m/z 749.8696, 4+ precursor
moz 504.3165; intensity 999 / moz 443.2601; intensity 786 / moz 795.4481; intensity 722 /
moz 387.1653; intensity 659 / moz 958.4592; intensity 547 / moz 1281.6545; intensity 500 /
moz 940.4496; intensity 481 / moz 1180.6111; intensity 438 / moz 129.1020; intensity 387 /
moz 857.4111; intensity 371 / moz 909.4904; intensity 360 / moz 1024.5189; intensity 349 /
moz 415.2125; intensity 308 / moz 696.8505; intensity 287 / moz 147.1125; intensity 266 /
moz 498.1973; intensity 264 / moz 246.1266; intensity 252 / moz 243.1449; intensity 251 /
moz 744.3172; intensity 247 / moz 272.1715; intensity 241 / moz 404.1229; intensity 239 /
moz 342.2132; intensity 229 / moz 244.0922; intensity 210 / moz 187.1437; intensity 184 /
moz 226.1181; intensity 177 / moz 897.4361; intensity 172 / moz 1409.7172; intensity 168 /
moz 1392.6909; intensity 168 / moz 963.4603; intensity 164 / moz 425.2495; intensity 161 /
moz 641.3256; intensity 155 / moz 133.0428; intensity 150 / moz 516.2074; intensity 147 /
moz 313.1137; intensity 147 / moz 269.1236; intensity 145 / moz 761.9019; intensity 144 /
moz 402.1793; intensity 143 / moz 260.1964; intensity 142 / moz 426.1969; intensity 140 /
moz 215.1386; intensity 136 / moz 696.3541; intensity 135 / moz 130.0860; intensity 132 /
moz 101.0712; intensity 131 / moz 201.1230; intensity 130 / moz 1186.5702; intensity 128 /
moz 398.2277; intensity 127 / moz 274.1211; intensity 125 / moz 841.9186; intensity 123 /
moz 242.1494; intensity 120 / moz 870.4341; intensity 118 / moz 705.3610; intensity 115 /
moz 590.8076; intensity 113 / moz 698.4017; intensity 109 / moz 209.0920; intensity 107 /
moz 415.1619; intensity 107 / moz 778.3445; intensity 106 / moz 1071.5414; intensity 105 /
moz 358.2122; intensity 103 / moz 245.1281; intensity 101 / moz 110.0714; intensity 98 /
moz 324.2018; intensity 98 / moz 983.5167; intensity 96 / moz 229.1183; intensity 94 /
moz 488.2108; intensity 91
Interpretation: NKVTPN(-17.03)GYTLDQC(+57.02)IQTGVDNPGHPFIK (prob. 70%); or something else (prob. 30%)
Ion assignments: 504.3165 is y4 | 443.2601 is b4 | 795.4481 is y7 | 958.4592 is b9 | 1281.6545 is y12 | 940.4496 is b9-18 | 1180.6111 is y11 | 129.1020 is y1-18 | 857.4111 is b8 | 909.4904 is y8 | 1024.5189 is y9 | 696.8505 is y13-17(2+) | 147.1125 is y1 | 246.1266 is C(+57.02)I-28 internal | 243.1449 is b2 | 404.1229 is DQC(+57.02) internal | 342.2132 is b3 | 244.0922 is DQ internal | 187.1437 is TL-28 internal | 226.1181 is b2-17 | 897.4361 is y16-17(2+) | 1409.7172 is y13 | 1392.6909 is y13-17 | 963.4603 is y17(2+) | 425.2495 is b4-18 | 641.3256 is y12(2+) | 133.0428 is imm C(cam) | 516.2074 is PN(-17.03)GYT internal | 269.1236 is NPG internal | 761.9019 is y14(2+) | 402.1793 is QC(+57.02)I internal | 260.1964 is y2 | 426.1969 is VDNP internal | 215.1386 is TL internal | 696.3541 is y13-18(2+) | 130.0860 is y1-17 | 101.0712 is imm Q | 201.1230 is VT internal | 1186.5702 is b11 | 398.2277 is y7(2+) | 274.1211 is C(+57.02)I internal | 841.9186 is y15(2+) | 242.1494 is IQ internal | 705.3610 is y13(2+) | 590.8076 is y11(2+) | 698.4017 is y6 | 415.1619 is PN(-17.03)GY internal | 1071.5414 is b10 | 358.2122 is PFI internal | 245.1281 is PF internal | 110.0714 is imm H | 324.2018 is b3-18 | 229.1183 is LD internal

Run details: Biological source: Homo sapiens. Sample details: material: right atrium biopsy; clinical group: mitral valve regurgitation; fraction: 12. Proteolytic enzyme: trypsin. Acquired on Q Exactive with HCD.